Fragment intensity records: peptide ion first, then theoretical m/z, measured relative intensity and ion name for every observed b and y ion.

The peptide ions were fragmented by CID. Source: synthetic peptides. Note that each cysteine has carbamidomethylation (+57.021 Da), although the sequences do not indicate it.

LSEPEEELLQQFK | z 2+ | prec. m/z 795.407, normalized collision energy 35
BEGIN PEAKS
productMz = 294.181 h = 6 id = y2
productMz = 330.166 h = 4 id = b3
productMz = 422.240 h = 14 id = y3
productMz = 550.298 h = 28 id = y4
productMz = 556.261 h = 2 id = b5
productMz = 630.827 h = 100 id = y10^2
productMz = 663.382 h = 27 id = y5
productMz = 685.304 h = 4 id = b6
productMz = 695.348 h = 18 id = y11^2
productMz = 738.864 h = 3 id = y12^2
productMz = 776.466 h = 15 id = y6
productMz = 814.346 h = 4 id = b7
productMz = 905.509 h = 13 id = y7
productMz = 927.431 h = 10 id = b8
productMz = 1034.552 h = 10 id = y8
productMz = 1040.515 h = 12 id = b9
productMz = 1163.594 h = 3 id = y9
productMz = 1168.573 h = 11 id = b10
productMz = 1260.647 h = 64 id = y10
productMz = 1296.632 h = 5 id = b11
productMz = 1389.690 h = 3 id = y11
productMz = 1443.700 h = 7 id = b12
END PEAKS

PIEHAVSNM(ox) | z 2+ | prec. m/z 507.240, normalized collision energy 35
BEGIN PEAKS
productMz = 166.053 h = 23 id = y1
productMz = 211.144 h = 3 id = b2
productMz = 280.096 h = 8 id = y2
productMz = 340.187 h = 7 id = b3
productMz = 367.128 h = 71 id = y3
productMz = 367.695 h = 12 id = b7^2
productMz = 402.171 h = 11 id = y7^2
productMz = 458.713 h = 4 id = y8^2
productMz = 466.197 h = 19 id = y4
productMz = 477.246 h = 13 id = b4
productMz = 537.234 h = 6 id = y5
productMz = 548.283 h = 12 id = b5
productMz = 647.351 h = 100 id = b6
productMz = 674.293 h = 8 id = y6
productMz = 734.383 h = 16 id = b7
productMz = 803.335 h = 8 id = y7
productMz = 848.426 h = 33 id = b8
END PEAKS

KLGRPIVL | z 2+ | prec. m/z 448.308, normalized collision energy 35
BEGIN PEAKS
productMz = 132.102 h = 3 id = y1
productMz = 231.170 h = 7 id = y2
productMz = 242.186 h = 5 id = b2
productMz = 333.227 h = 5 id = b6^2
productMz = 382.761 h = 90 id = b7^2
productMz = 384.261 h = 3 id = y7^2
productMz = 441.307 h = 10 id = y4
productMz = 455.309 h = 7 id = b4
productMz = 597.408 h = 2 id = y5
productMz = 654.430 h = 79 id = y6
productMz = 665.446 h = 8 id = b6
productMz = 764.514 h = 10 id = b7
productMz = 767.514 h = 100 id = y7
END PEAKS

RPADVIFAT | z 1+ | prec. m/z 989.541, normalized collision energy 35
BEGIN PEAKS
productMz = 325.198 h = 2 id = b3
productMz = 440.225 h = 35 id = b4
productMz = 539.294 h = 5 id = b5
productMz = 652.378 h = 3 id = b6
productMz = 799.446 h = 13 id = b7
productMz = 833.440 h = 1 id = y8
productMz = 870.483 h = 100 id = b8
END PEAKS

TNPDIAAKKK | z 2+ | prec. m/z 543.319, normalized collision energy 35
BEGIN PEAKS
productMz = 216.098 h = 23 id = b2
productMz = 275.208 h = 4 id = y2
productMz = 313.151 h = 3 id = b3
productMz = 329.734 h = 1 id = y6^2
productMz = 403.303 h = 3 id = y3
productMz = 428.178 h = 6 id = b4
productMz = 435.774 h = 100 id = y8^2
productMz = 470.267 h = 4 id = b9^2
productMz = 474.340 h = 6 id = y4
productMz = 492.795 h = 6 id = y9^2
productMz = 612.299 h = 1 id = b6
productMz = 658.461 h = 18 id = y6
productMz = 683.336 h = 4 id = b7
productMz = 773.488 h = 3 id = y7
productMz = 811.431 h = 3 id = b8
productMz = 870.541 h = 78 id = y8
productMz = 939.526 h = 11 id = b9
END PEAKS

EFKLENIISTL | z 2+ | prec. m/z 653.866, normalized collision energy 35
BEGIN PEAKS
productMz = 233.150 h = 40 id = y2
productMz = 277.118 h = 3 id = b2
productMz = 320.182 h = 76 id = y3
productMz = 381.195 h = 1 id = b6^2
productMz = 405.213 h = 5 id = b3
productMz = 433.266 h = 49 id = y4
productMz = 437.737 h = 1 id = b7^2
productMz = 494.279 h = 24 id = b8^2
productMz = 515.811 h = 5 id = y9^2
productMz = 518.297 h = 16 id = b4
productMz = 537.795 h = 9 id = b9^2
productMz = 546.350 h = 16 id = y5
productMz = 588.319 h = 52 id = b10^2
productMz = 589.345 h = 12 id = y10^2
productMz = 647.340 h = 12 id = b5
productMz = 761.383 h = 15 id = b6
productMz = 789.435 h = 11 id = y7
productMz = 874.467 h = 61 id = b7
productMz = 902.519 h = 21 id = y8
productMz = 987.551 h = 100 id = b8
productMz = 1030.614 h = 11 id = y9
productMz = 1074.583 h = 45 id = b9
productMz = 1175.631 h = 9 id = b10
END PEAKS

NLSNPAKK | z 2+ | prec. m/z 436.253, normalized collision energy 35
BEGIN PEAKS
productMz = 147.113 h = 2 id = y1
productMz = 228.134 h = 20 id = b2
productMz = 275.208 h = 2 id = y2
productMz = 315.166 h = 3 id = b3
productMz = 322.690 h = 2 id = y6^2
productMz = 379.232 h = 17 id = y7^2
productMz = 429.209 h = 1 id = b4
productMz = 443.298 h = 7 id = y4
productMz = 557.341 h = 10 id = y5
productMz = 597.299 h = 2 id = b6
productMz = 644.373 h = 100 id = y6
productMz = 725.394 h = 4 id = b7
productMz = 757.457 h = 2 id = y7
END PEAKS

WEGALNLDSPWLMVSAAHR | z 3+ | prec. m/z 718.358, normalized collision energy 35
BEGIN PEAKS
productMz = 312.178 h = 1 id = y2
productMz = 316.129 h = 7 id = b2
productMz = 373.151 h = 2 id = b3
productMz = 383.215 h = 3 id = y3
productMz = 444.188 h = 3 id = b4
productMz = 454.252 h = 9 id = y4
productMz = 541.284 h = 12 id = y5
productMz = 557.272 h = 4 id = b5
productMz = 584.308 h = 8 id = y10^2
productMz = 627.824 h = 18 id = y11^2
productMz = 640.353 h = 7 id = y6
productMz = 671.315 h = 3 id = b6
productMz = 685.338 h = 20 id = y12^2
productMz = 741.880 h = 13 id = y13^2
productMz = 771.393 h = 6 id = y7
productMz = 784.399 h = 3 id = b7
productMz = 798.901 h = 35 id = y14^2
productMz = 855.443 h = 29 id = y15^2
productMz = 884.477 h = 4 id = y8
productMz = 890.962 h = 7 id = y16^2
productMz = 899.426 h = 3 id = b8
productMz = 919.473 h = 100 id = y17^2
productMz = 983.994 h = 8 id = y18^2
productMz = 986.458 h = 1 id = b9
productMz = 989.978 h = 4 id = b18^2
productMz = 1167.609 h = 2 id = y10
productMz = 1254.641 h = 2 id = y11
productMz = 1269.590 h = 3 id = b11
productMz = 1382.674 h = 2 id = b12
END PEAKS

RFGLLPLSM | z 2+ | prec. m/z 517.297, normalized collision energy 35
BEGIN PEAKS
productMz = 150.058 h = 3 id = y1
productMz = 237.090 h = 25 id = y2
productMz = 342.713 h = 3 id = b6^2
productMz = 399.255 h = 2 id = b7^2
productMz = 442.771 h = 37 id = b8^2
productMz = 447.227 h = 88 id = y4
productMz = 474.282 h = 12 id = b4
productMz = 560.311 h = 10 id = y5
productMz = 587.366 h = 100 id = b5
productMz = 797.503 h = 41 id = b7
productMz = 884.535 h = 22 id = b8
END PEAKS

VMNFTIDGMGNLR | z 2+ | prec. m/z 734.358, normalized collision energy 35
BEGIN PEAKS
productMz = 231.116 h = 3 id = b2
productMz = 288.203 h = 8 id = y2
productMz = 324.168 h = 2 id = y6^2
productMz = 345.159 h = 15 id = b3
productMz = 402.246 h = 6 id = y3
productMz = 459.267 h = 55 id = y4
productMz = 488.748 h = 2 id = y9^2
productMz = 492.228 h = 19 id = b4
productMz = 562.282 h = 3 id = y10^2
productMz = 590.308 h = 19 id = y5
productMz = 593.275 h = 12 id = b5
productMz = 619.303 h = 53 id = y11^2
productMz = 647.329 h = 54 id = y6
productMz = 684.824 h = 12 id = y12^2
productMz = 706.359 h = 34 id = b6
productMz = 762.356 h = 100 id = y7
productMz = 821.386 h = 25 id = b7
productMz = 875.440 h = 55 id = y8
productMz = 878.408 h = 12 id = b8
productMz = 976.488 h = 71 id = y9
productMz = 1009.448 h = 22 id = b9
productMz = 1066.470 h = 5 id = b10
productMz = 1123.556 h = 17 id = y10
productMz = 1180.513 h = 8 id = b11
productMz = 1237.599 h = 25 id = y11
productMz = 1293.597 h = 7 id = b12
END PEAKS

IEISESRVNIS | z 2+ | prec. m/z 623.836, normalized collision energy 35
BEGIN PEAKS
productMz = 219.134 h = 5 id = y2
productMz = 243.134 h = 18 id = b2
productMz = 333.177 h = 4 id = y3
productMz = 356.218 h = 7 id = b3
productMz = 432.245 h = 5 id = y4
productMz = 443.250 h = 4 id = b4
productMz = 457.751 h = 5 id = b8^2
productMz = 502.772 h = 13 id = y9^2
productMz = 514.772 h = 84 id = b9^2
productMz = 567.293 h = 11 id = y10^2
productMz = 571.314 h = 100 id = b10^2
productMz = 572.293 h = 69 id = b5
productMz = 588.346 h = 10 id = y5
productMz = 659.325 h = 2 id = b6
productMz = 675.378 h = 18 id = y6
productMz = 804.421 h = 10 id = y7
productMz = 815.426 h = 13 id = b7
productMz = 891.453 h = 28 id = y8
productMz = 914.494 h = 27 id = b8
productMz = 1004.537 h = 33 id = y9
productMz = 1028.537 h = 40 id = b9
productMz = 1133.580 h = 2 id = y10
END PEAKS

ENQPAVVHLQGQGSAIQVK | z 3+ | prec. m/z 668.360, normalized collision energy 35
BEGIN PEAKS
productMz = 244.093 h = 2 id = b2
productMz = 372.151 h = 3 id = b3
productMz = 374.240 h = 1 id = y3
productMz = 438.222 h = 1 id = b8^2
productMz = 444.251 h = 1 id = y9^2
productMz = 487.324 h = 2 id = y4
productMz = 494.764 h = 2 id = b9^2
productMz = 508.280 h = 2 id = y10^2
productMz = 540.241 h = 2 id = b5
productMz = 558.361 h = 3 id = y5
productMz = 564.822 h = 2 id = y11^2
productMz = 587.304 h = 46 id = b11^2
productMz = 633.352 h = 10 id = y12^2
productMz = 639.310 h = 2 id = b6
productMz = 645.393 h = 5 id = y6
productMz = 651.333 h = 9 id = b12^2
productMz = 682.886 h = 24 id = y13^2
productMz = 702.414 h = 6 id = y7
productMz = 723.360 h = 2 id = b14^2
productMz = 732.420 h = 12 id = y14^2
productMz = 758.879 h = 2 id = b15^2
productMz = 767.939 h = 7 id = y15^2
productMz = 815.421 h = 2 id = b16^2
productMz = 816.465 h = 100 id = y16^2
productMz = 830.473 h = 2 id = y8
productMz = 879.450 h = 1 id = b17^2
productMz = 880.494 h = 13 id = y17^2
productMz = 887.495 h = 5 id = y9
END PEAKS

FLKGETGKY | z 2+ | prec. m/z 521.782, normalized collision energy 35
BEGIN PEAKS
productMz = 182.081 h = 24 id = y1
productMz = 234.626 h = 7 id = y4^2
productMz = 261.160 h = 24 id = b2
productMz = 310.176 h = 10 id = y2
productMz = 367.198 h = 10 id = y3
productMz = 389.255 h = 7 id = b3
productMz = 391.706 h = 83 id = y7^2
productMz = 431.245 h = 41 id = b8^2
productMz = 446.276 h = 7 id = b4
productMz = 448.248 h = 24 id = y8^2
productMz = 468.245 h = 86 id = y4
productMz = 575.319 h = 24 id = b5
productMz = 597.288 h = 7 id = y5
productMz = 654.309 h = 86 id = y6
productMz = 676.366 h = 21 id = b6
productMz = 733.388 h = 45 id = b7
productMz = 782.404 h = 100 id = y7
productMz = 861.483 h = 38 id = b8
productMz = 895.488 h = 7 id = y8
END PEAKS

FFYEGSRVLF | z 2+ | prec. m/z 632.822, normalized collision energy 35
BEGIN PEAKS
productMz = 279.170 h = 15 id = y2
productMz = 295.144 h = 18 id = b2
productMz = 378.239 h = 2 id = y3
productMz = 444.206 h = 12 id = b7^2
productMz = 458.207 h = 9 id = b3
productMz = 485.753 h = 17 id = y8^2
productMz = 493.740 h = 50 id = b8^2
productMz = 534.340 h = 6 id = y4
productMz = 550.282 h = 100 id = b9^2
productMz = 559.287 h = 7 id = y9^2
productMz = 587.250 h = 12 id = b4
productMz = 621.372 h = 5 id = y5
productMz = 678.393 h = 36 id = y6
productMz = 731.304 h = 2 id = b6
productMz = 807.436 h = 22 id = y7
productMz = 887.405 h = 18 id = b7
productMz = 970.499 h = 48 id = y8
productMz = 986.473 h = 62 id = b8
productMz = 1099.557 h = 31 id = b9
productMz = 1117.568 h = 1 id = y9
END PEAKS